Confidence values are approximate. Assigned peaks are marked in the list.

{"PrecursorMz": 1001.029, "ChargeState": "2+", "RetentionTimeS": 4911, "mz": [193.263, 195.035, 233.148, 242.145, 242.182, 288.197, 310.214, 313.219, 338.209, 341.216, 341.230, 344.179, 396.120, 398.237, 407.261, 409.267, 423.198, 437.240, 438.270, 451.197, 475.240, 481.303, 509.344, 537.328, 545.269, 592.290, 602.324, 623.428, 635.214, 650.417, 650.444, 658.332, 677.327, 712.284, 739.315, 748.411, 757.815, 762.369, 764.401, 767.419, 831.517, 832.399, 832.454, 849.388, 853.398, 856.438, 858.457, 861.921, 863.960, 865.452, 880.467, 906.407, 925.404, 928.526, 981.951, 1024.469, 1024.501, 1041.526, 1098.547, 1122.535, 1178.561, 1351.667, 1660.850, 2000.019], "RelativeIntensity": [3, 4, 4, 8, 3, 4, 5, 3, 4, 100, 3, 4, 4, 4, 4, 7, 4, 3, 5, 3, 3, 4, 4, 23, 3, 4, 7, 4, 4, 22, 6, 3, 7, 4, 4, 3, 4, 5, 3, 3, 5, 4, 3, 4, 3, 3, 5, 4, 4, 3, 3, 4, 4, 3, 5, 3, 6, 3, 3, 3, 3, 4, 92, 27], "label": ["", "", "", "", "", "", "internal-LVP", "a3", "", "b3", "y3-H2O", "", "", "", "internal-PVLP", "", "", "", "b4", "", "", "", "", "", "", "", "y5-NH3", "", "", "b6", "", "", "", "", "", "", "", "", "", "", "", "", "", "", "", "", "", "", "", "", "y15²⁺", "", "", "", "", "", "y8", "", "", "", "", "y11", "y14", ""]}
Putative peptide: [Carbamidomethyl]-ALVPVLPTEEEFPYAIR
Confidence: 0.40

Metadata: The peptides result from digestion with trypsin.